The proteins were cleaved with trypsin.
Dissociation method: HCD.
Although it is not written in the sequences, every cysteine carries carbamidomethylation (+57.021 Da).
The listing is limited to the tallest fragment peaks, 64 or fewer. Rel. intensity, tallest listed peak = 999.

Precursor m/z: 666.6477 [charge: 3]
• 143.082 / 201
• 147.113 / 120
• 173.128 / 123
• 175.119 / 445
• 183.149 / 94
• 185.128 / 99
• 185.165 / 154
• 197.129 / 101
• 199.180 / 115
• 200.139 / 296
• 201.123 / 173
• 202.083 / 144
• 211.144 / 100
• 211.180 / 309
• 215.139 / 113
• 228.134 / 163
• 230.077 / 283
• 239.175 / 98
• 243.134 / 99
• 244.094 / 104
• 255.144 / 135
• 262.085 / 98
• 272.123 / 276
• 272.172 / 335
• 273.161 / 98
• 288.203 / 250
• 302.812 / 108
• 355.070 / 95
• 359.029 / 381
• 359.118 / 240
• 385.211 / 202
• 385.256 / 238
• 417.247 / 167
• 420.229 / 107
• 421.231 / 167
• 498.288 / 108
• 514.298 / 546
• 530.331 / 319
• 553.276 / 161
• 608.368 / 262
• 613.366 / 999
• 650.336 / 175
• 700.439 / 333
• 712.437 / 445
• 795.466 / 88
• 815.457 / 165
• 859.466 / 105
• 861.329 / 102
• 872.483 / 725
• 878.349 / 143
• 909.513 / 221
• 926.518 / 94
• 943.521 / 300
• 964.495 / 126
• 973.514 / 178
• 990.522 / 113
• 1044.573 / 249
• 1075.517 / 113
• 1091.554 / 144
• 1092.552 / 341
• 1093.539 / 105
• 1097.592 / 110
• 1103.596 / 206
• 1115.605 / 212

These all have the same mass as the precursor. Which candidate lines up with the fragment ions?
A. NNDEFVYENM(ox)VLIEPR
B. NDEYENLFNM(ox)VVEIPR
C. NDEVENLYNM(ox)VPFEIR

(B)

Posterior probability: 99%
Fragment matches: 175.119 y1, 202.083 a2, 230.077 b2, 255.144 y2-NH3, 272.172 y2, 359.118 b3, 385.256 y3, 421.231 y7-H2O++, 514.298 y4, 613.366 y5, 712.437 y6, 859.466 y7, 861.329 b7-NH3, 878.349 b7, 909.513 y8-CH4SO, 973.514 y8